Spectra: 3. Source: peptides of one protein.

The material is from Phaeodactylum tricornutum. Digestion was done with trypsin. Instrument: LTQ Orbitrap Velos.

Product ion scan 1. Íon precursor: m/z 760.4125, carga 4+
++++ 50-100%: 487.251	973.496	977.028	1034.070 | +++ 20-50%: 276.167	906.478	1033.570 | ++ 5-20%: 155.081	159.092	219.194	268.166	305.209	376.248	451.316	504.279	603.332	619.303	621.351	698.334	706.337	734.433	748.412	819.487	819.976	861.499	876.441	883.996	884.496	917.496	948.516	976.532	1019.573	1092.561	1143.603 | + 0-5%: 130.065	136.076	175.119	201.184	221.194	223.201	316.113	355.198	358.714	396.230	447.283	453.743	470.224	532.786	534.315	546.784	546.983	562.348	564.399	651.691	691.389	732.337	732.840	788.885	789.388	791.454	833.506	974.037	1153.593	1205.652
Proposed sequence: (+304.21)-AASSLGDWLK(+304.21)EEGIPGLSDIDTR
Match confidence: 0.99
Ions assigned:
internal PG: 155.08
imm(W): 159.09
y(1): 175.12
internal GIP: 268.17
y(2): 276.17
internal EEG: 316.11
internal PGLS: 355.20
b(1): 376.25
b(2): 447.28
internal PGLSD: 470.22
y(9)++: 487.25
y(4): 504.28
b(3): 534.32
internal K(+304.21)E: 562.35
b(4)-H2O: 603.33
y(5): 619.30
b(4): 621.35
internal K(+304.21)EE: 691.39
y(6): 706.34
b(5): 734.43
internal K(+304.21)EEG: 748.41
b(6): 791.45
y(8): 876.44
b(11)++: 884.00
b(11)++ M+1: 884.50
b(7): 906.48
y(14)++: 917.50
b(12)++: 948.52
y(9): 973.50
y(15)++: 974.04
b(13)++: 977.03
b(14)++: 1033.57
b(14)++ M+1: 1034.07
b(8): 1092.56
y(11): 1143.60
b(9): 1205.65

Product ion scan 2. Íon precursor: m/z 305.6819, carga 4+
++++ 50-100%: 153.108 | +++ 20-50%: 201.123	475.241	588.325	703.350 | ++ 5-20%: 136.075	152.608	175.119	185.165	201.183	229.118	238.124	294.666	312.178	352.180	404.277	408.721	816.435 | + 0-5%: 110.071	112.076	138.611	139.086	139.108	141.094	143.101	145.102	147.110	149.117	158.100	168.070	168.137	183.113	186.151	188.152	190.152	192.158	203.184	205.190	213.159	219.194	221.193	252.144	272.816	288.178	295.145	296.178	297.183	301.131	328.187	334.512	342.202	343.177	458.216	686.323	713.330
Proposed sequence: (+304.21)-VLDIYHR
Match confidence: 0.99
Ions assigned:
imm(H): 110.07
imm(Y): 136.08
y(1): 175.12
internal LD-CO: 201.12
internal LD: 229.12
y(3)++: 238.12
y(6)+++: 272.82
y(4)++: 294.67
internal YH: 301.13
y(2): 312.18
internal LDI: 342.20
y(5)-H2O++: 343.18
y(5)++: 352.18
b(1): 404.28
y(6)++: 408.72
y(3)-NH3: 458.22
y(3): 475.24
y(4): 588.33
y(5)-NH3: 686.32
y(5): 703.35
y(6): 816.44

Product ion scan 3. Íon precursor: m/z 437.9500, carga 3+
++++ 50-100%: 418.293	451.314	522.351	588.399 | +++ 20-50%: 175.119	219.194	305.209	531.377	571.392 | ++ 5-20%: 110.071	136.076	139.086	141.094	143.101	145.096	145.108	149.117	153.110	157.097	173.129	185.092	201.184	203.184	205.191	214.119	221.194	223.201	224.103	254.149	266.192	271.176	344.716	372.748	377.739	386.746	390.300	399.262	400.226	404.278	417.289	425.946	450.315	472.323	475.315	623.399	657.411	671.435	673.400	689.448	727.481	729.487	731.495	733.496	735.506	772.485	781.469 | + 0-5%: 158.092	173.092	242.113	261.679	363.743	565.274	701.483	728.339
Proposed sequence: (+304.21)-ILGTTAK(+304.21)
Match confidence: 0.99
Ions assigned:
internal TA-CO: 145.10
internal TA: 173.09
y(2)++: 261.68
cleaved tag: 305.21
a(1): 390.30
b(1): 418.29
y(1): 451.31
y(2): 522.35
b(2): 531.38
b(3): 588.40
y(3): 623.40
b(4)-H2O: 671.44
b(4): 689.45
b(5)-H2O: 772.49
y(5): 781.47

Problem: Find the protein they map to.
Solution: Carbamoyl phosphate synthase arginine-specific large chain (PHATRDRAFT_24195, B7GEG8).

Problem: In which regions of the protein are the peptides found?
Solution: AASSLGDWLKEEGIPGLSDIDTR (90-112), VLDIYHR (993-999), ILGTTAK (1028-1034).

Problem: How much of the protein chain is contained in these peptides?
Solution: 37 of the 1463 residues, or 3%.